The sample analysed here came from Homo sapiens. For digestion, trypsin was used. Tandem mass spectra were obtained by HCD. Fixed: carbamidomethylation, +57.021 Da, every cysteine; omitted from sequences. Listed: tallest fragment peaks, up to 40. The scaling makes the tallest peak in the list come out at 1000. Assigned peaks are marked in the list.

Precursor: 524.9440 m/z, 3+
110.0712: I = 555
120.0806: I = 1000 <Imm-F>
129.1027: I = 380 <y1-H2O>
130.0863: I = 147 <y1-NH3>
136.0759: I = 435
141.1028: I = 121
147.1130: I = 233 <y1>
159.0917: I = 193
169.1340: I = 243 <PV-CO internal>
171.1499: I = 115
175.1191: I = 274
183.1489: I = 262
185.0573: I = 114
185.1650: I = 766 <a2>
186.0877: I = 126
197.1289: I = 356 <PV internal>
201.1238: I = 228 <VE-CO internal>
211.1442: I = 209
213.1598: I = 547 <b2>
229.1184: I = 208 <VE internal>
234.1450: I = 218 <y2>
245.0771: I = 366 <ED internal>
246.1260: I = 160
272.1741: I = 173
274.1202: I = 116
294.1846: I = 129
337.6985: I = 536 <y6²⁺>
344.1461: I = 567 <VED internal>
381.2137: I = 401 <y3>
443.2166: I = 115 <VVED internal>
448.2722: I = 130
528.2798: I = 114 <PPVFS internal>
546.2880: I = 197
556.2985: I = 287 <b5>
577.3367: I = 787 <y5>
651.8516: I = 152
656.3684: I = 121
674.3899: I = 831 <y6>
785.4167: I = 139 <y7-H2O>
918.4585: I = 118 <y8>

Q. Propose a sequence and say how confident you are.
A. IVVEDVDEPPVFSK [very high, 99%]

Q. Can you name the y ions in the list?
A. y1, y2, y3, y5, y6 and y8.

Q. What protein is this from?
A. Cadherin-6 (CDH6, P55285), residues 372 to 385.

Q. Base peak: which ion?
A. Assignment for m/z 120.0806: Imm-F, i.e. the immonium ion of phenylalanine.